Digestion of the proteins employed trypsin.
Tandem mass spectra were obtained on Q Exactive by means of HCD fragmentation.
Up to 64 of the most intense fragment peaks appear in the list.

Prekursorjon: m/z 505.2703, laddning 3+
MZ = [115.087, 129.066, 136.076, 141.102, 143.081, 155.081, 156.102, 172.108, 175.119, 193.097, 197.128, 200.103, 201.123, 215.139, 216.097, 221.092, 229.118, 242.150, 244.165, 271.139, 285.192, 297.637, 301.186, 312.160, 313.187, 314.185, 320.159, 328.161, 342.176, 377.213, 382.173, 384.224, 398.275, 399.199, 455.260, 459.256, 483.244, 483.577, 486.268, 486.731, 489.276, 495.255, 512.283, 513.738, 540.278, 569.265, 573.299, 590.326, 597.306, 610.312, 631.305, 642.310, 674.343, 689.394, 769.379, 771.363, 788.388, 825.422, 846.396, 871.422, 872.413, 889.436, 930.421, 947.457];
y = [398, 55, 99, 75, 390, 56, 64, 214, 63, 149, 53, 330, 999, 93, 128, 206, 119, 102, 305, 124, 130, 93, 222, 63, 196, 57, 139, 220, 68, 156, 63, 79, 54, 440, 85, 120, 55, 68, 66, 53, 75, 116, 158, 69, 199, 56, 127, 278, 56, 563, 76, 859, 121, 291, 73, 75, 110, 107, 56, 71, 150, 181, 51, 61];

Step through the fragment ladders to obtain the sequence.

With m/z 505.2703 and charge 3+, the precursor has a neutral mass of 1512.789 Da.

y ladder (C-terminus first), start = water + proton (19.018):
y2 244.165: +225.147 = tentatively K + P, order unknown
y4 459.256: +215.091 = tentatively N + T, or Q + S, order unknown
y5 573.299: +114.043 = N
y6 674.343: +101.044 = T
y7 788.388: +114.045 = N
y8 889.436: +101.048 = T
From: last y ion; to: whole peptide (MH+); difference: 624.36 = a gap, not read here

b ions: N-terminus first, starting mass one proton (1.007):
b1 129.066: +128.059 = A with the terminal +57.02
b2 200.103: +71.037 = A
b3 271.139: +71.036 = A
b4 328.161: +57.022 = G
b5 399.199: +71.038 = A
b6 512.283: +113.084 = L/I

Across the two ladders, b 512.283 to the complement of y 889.436: 113.08 = L/I

These steps get as far as [Carbamidomethyl]-AAAGALLTNTN[215.091][225.147], leaving the gaps open. L stands for leucine or isoleucine, which have the same mass.

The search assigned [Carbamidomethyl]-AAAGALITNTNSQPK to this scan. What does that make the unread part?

215.091 Da is SQ, whose residues add up to 215.091.
225.147 Da is PK, whose residues add up to 225.148.
Its calculated mass is 1512.790 Da, and the precursor gives 1512.789.

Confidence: 85%
Explained peaks: 244.17 y_2 | 459.26 y_4 | 573.30 y_5 | 674.34 y_6 | 788.39 y_7 | 889.44 y_8 | 129.07 b_1 | 200.10 b_2 | 271.14 b_3 | 328.16 b_4 | 399.20 b_5 | 512.28 b_6 | 771.36 y_7-17 | 871.42 y_8-18 | 872.41 y_8-17 | 172.11 a_2 | 242.15 int. GAL | 313.19 int. AGAL